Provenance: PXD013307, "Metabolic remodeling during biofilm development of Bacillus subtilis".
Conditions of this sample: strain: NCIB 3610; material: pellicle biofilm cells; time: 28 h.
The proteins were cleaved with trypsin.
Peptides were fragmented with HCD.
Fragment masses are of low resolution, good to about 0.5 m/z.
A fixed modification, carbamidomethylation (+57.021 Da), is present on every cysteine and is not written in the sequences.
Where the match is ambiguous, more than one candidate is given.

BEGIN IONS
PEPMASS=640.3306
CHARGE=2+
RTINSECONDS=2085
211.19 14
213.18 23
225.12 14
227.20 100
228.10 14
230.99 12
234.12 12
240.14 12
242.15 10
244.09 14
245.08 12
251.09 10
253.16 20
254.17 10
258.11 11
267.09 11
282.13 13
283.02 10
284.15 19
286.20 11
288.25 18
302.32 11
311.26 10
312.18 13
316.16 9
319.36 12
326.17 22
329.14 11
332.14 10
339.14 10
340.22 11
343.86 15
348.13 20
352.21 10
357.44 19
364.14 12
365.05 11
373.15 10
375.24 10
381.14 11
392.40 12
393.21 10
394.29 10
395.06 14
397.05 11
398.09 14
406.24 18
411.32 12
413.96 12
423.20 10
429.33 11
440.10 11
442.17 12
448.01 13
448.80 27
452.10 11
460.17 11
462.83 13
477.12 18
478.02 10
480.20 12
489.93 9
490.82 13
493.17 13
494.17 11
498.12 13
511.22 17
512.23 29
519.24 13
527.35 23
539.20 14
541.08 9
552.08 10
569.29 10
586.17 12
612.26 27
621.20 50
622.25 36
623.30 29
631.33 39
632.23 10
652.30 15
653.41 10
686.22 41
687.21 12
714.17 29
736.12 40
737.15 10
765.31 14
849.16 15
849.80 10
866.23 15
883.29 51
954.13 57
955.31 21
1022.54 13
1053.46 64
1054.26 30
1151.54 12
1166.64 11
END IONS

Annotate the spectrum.
227.20 is b2 | 1053.46 is y10 | 883.29 is y8 | 621.20 is y6 | 736.12 is y7 | 631.33 is p-H2O++ | 1054.26 is y10 isotope | 326.17 is b3 | 348.13 is y3 | 477.12 is y4 | 866.23 is y8-NH3 | 234.12 is y2 | 1166.64 is y11 | 460.17 is y4-NH3 | 311.26 is y6++ | 737.15 is y7 isotope

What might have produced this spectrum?
IIVAFDGSENSK
Estimated confidence: 99%

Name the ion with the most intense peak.
The peak at m/z 227.20 is assigned to b2, which represents the first 2 residues (II), charge 1+.

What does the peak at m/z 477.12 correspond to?
m/z 477.12 is y4: the last 4 residues (ENSK), charge 1+.

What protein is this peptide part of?
Stress response protein NhaX (nhaX, O07552), residues 7 to 18.